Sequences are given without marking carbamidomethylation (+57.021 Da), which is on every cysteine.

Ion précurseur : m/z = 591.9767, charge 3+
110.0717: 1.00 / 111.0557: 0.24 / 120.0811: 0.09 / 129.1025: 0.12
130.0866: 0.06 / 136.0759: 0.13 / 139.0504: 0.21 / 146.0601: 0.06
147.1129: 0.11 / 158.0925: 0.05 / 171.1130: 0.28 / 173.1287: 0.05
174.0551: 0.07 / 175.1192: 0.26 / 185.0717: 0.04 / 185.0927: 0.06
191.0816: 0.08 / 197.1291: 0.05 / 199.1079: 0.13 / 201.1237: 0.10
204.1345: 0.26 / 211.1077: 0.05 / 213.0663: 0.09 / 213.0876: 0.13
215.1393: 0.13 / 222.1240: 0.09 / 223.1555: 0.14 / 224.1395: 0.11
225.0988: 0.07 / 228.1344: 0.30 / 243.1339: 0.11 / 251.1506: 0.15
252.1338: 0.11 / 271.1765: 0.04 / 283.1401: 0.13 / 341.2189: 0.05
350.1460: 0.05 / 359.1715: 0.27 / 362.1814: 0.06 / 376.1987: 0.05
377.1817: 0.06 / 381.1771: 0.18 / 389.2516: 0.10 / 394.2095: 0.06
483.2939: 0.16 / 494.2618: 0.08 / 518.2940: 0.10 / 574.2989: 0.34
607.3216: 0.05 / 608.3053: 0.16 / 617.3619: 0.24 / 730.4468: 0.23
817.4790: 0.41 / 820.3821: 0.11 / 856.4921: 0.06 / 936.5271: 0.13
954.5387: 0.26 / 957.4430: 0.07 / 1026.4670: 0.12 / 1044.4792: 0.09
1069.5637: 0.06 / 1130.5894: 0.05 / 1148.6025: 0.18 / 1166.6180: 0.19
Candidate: unidentified

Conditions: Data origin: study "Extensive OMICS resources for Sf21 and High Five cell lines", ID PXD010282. The study's record names Spodoptera frugiperda and Trichoplusia ni. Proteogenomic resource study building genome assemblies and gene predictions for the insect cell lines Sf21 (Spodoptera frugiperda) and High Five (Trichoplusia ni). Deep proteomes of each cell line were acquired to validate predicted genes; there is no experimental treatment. Conditions of this sample: strain: Sf21; material: cells; extract: tryptic peptides, high pH reversed-phase prefractionated; method: MaxQuant Andromeda peak list, HCD FTMS. Cleaved with trypsin. Fragments with a clear isotope pattern were recalculated as singly charged ions.